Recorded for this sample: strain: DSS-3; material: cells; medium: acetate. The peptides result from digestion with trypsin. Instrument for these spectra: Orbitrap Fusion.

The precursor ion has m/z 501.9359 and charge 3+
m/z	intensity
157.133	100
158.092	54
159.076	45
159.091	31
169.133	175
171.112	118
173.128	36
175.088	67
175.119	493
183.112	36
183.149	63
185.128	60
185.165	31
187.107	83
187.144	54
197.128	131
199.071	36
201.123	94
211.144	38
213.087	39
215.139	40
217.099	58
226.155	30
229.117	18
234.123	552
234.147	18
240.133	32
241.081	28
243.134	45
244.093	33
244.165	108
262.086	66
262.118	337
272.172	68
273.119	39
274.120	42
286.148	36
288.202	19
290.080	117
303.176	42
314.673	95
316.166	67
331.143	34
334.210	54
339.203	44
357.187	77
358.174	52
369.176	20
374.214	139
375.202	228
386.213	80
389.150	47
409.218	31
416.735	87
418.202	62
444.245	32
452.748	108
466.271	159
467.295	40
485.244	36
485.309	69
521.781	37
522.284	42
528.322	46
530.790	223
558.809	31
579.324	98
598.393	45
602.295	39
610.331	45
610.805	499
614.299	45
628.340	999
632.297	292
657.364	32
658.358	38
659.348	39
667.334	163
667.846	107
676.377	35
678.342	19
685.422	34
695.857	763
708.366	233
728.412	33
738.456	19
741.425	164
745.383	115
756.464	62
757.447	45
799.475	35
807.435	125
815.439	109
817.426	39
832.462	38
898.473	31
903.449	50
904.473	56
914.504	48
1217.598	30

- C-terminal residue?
  R (arginine).

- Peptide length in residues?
  A total of 13 residues.

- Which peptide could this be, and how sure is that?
  IGLC(cam)EVSAETLRR
Match confidence: 99%

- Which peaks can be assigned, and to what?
  y1-NH3	158.092
b2	171.112
y1	175.119
GLC(cam) internal	331.143
C(cam)EV internal	389.150
y7++	416.735
y8++	466.271
y9-H2O++	521.781
y9-H2O++ M+1	522.284
y4-NH3	528.322
y9++	530.790
y10-NH3++	602.295
y10++	610.805
y5-NH3	657.364
y12++	695.857
y7-NH3	815.439
y7	832.462
y8-NH3	914.504
Looks chimeric with: KLAATISALEEAQR (3+), giving y2 303.176, y3 374.214, b5 485.309, b6 598.393, y5 632.297, b7 685.422, y6 745.383, b8 756.464, y8 903.449